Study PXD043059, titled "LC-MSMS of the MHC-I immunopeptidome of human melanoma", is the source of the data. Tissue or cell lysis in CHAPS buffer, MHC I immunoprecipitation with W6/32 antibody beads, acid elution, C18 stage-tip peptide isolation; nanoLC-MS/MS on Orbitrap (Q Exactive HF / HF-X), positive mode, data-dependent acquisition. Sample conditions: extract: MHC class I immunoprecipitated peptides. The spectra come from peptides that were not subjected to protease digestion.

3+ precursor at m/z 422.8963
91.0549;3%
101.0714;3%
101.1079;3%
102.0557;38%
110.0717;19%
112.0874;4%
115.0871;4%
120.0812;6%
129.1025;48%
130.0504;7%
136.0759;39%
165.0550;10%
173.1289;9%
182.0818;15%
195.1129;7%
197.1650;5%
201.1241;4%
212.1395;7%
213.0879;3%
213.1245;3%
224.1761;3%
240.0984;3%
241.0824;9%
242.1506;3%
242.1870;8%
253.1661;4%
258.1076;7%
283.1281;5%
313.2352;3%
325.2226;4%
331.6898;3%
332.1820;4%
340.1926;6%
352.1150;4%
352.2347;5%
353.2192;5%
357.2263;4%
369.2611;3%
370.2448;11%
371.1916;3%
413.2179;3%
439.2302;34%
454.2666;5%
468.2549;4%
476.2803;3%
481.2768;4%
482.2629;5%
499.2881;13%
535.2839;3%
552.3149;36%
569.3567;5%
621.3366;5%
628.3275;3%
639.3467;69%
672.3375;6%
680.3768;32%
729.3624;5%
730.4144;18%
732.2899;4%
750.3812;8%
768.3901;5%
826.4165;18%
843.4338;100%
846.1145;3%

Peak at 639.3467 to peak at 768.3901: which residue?
They sit 129.0434 apart, and that matches glutamate (E) (residue mass 129.0426).

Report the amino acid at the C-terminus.
Tyrosine (Y)

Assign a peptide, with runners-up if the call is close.
KIQEESLRTY
Reliability: 0.99
Could also be: nothing close

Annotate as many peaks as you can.
182.0818 (y1); 283.1281 (y2); 439.2302 (y3); 552.3149 (y4); 639.3467 (y5); 768.3901 (y6); 242.1870 (b2); 370.2448 (b3); 499.2881 (b4); 628.3275 (b5); 535.2839 (y4-NH3); 621.3366 (y5-H2O); 750.3812 (y6-H2O); 224.1761 (b2-H2O); 352.2347 (b3-H2O); 353.2192 (b3-NH3); 481.2768 (b4-H2O); 482.2629 (b4-NH3); 101.1079 (a1); 357.2263 (int(SLR)); 371.1916 (int(IQE)); 101.0714 (Imm-Q); 102.0557 (Imm-E); 112.0874 (Imm-R-NH3); 136.0759 (Imm-Y)

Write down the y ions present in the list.
y1, y2, y3, y4, y5 and y6.